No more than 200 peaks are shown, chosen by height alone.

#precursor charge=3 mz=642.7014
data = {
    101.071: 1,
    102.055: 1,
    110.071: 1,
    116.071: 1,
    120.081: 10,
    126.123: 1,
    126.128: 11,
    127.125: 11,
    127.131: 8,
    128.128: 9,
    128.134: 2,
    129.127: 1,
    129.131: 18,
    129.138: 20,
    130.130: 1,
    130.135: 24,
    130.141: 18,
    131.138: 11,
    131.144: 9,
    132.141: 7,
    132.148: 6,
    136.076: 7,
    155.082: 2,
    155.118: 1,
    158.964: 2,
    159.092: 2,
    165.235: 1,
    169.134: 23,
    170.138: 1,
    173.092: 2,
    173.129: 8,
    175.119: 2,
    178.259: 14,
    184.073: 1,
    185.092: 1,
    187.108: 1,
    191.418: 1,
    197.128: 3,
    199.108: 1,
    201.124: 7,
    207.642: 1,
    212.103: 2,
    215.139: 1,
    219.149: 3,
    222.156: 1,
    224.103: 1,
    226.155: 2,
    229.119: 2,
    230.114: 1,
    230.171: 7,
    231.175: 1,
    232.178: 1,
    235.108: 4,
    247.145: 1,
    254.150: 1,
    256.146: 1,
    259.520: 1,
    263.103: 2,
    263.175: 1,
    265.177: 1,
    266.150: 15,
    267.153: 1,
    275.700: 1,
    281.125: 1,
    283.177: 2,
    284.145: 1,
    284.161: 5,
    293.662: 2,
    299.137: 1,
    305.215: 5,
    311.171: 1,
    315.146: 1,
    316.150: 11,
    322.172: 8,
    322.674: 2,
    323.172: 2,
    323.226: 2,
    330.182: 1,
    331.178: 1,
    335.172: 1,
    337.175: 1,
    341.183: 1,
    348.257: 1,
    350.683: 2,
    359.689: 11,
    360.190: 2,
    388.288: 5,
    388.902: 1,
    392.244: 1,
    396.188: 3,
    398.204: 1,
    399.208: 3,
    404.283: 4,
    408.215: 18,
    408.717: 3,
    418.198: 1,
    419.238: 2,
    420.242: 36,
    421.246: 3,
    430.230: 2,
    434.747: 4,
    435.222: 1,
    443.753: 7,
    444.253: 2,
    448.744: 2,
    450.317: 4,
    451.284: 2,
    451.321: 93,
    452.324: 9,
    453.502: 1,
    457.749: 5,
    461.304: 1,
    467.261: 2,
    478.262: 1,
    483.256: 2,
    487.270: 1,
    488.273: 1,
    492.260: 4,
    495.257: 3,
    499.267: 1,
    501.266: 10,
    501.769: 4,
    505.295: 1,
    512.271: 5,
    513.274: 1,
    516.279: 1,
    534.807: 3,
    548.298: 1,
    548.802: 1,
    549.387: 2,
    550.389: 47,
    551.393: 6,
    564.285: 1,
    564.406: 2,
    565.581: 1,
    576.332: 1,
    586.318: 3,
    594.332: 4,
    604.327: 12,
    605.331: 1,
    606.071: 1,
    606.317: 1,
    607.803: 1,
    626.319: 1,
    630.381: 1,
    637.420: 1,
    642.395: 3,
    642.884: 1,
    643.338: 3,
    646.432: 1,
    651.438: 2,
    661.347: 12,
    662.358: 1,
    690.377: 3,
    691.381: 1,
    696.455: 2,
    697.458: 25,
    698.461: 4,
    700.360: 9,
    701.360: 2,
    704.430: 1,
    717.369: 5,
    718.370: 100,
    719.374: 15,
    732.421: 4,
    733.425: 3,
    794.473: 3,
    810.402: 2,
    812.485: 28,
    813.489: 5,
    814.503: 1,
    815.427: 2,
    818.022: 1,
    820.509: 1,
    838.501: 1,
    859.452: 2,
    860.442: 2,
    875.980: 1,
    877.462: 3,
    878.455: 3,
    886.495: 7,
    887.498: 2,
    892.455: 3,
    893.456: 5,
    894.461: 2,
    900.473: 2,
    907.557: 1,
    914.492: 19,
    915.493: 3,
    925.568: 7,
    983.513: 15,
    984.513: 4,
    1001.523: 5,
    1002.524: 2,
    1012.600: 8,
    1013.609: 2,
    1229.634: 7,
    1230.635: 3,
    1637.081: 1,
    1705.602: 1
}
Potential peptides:
1) [+304.2071]-DPSGGPVSLDFVK[+304.2071] | secure, 99%
Elemental formula: C75[13C]14H142N16[15N]4O26
Theoretical neutral mass: 1925.0755 Da
Precursor error: +3.6 ppm
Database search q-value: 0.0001
From protein: Sarcosine dehydrogenase, mitochondrial (Sardh, Q99LB7)
Residues: 873-885
Species: Mus musculus
Precursor neutral mass: 1925.082 Da
Matched peaks:
y1: 451.321
y2: 550.389
y2++: 275.700
y3: 697.458
y4: 812.485
y5: 925.568
y6: 1012.600
b1: 420.242
b3: 604.327
b4: 661.347
b5: 718.370
b6: 815.427
b7: 914.492
b8: 1001.523
b10: 1229.634
y4-H2O: 794.473
y5-H2O: 907.557
b3-H2O: 586.318
b5-H2O: 700.360
b8-H2O: 983.513
a1: 392.244
a3: 576.332
a5: 690.377
a7: 886.495
int GP: 155.082
int PV-CO: 169.134
int SL-CO: 173.129
int PS: 185.092
int VS: 187.108
int PV: 197.128
int SL: 201.124
int GGP: 212.103
int FV-CO: 219.149
int LD: 229.119
int DF-CO: 235.108
int FV: 247.145
int GPV: 254.150
int DF: 263.103
int PVS-H2O: 266.150
int PVS: 284.161
int PSGG: 299.137
int GGPV: 311.171
int SLD: 316.150
int GPVS: 341.183
int PSGGP: 396.188
int PSGGPV: 495.257
int PVSLD: 512.271
Imm-F: 120.081
intact tag: 305.215
tag reporter: 126.123
tag reporter: 126.128
tag reporter: 127.125
tag reporter: 127.131
tag reporter: 128.128
tag reporter: 128.134
tag reporter: 129.127
tag reporter: 129.131
tag reporter: 129.138
tag reporter: 130.130
tag reporter: 130.135
tag reporter: 130.141
tag reporter: 131.138
tag reporter: 131.144
tag reporter: 132.141
tag reporter: 132.148
int PV-CO M+1: 170.138
int PVS-H2O M+1: 267.153
b1 M+1: 421.246
y1 M+1: 452.324
int PVSLD M+1: 513.274
y2 M+1: 551.393
b3 M+1: 605.331
a5 M+1: 691.381
y3 M+1: 698.461
b5-H2O M+1: 701.360
b5 M+1: 719.374
y4 M+1: 813.489
a7 M+1: 887.498
b7 M+1: 915.493
b8-H2O M+1: 984.513
b8 M+1: 1002.524
y6 M+1: 1013.609
b10 M+1: 1230.635

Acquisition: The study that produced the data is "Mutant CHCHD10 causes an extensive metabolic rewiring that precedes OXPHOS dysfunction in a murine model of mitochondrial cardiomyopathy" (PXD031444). The sample under study is from Mus musculus. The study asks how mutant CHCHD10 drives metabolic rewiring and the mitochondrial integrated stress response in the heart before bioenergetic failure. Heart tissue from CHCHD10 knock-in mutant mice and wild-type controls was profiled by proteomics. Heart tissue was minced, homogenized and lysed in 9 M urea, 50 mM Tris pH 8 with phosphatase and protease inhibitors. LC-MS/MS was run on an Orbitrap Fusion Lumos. enzyme=trypsin. How were the spectra acquired? On Orbitrap Fusion Lumos, using HCD.